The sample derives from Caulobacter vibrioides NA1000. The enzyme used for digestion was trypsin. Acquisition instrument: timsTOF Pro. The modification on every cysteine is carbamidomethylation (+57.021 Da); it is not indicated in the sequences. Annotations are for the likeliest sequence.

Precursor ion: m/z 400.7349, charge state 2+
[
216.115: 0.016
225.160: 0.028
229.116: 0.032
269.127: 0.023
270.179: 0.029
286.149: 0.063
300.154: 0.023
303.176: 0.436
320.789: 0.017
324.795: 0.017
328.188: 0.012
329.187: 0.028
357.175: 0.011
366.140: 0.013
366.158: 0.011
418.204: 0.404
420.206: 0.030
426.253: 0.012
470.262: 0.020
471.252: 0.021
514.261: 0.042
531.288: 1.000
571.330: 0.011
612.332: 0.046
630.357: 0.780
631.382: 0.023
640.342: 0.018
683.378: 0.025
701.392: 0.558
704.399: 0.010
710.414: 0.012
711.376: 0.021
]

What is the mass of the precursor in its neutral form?
(m/z − 1.00728) × 2 = 799.455 Da.

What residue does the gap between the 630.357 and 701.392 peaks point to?
Observed 71.035, residue mass 71.037, matched to alanine (A).

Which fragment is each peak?
LD internal (229.116), b3 (270.179), y3-NH3 (286.149), LDA internal (300.154), y3 (303.176), VLD internal (328.188), LDAG internal (357.175), y4 (418.204), y5-NH3 (514.261), y5 (531.288), y6 (630.357), y7-H2O (683.378), y7 (701.392)

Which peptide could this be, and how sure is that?
VAVLDAGR
Est. probability: 99%

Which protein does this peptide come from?
Methionine import ATP-binding protein MetN (metN, Q9A502), residues 209 to 216.

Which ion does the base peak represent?
m/z 531.288 corresponds to y5, i.e. the last 5 residues (LDAGR), charge 1+.

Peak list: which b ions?
b3.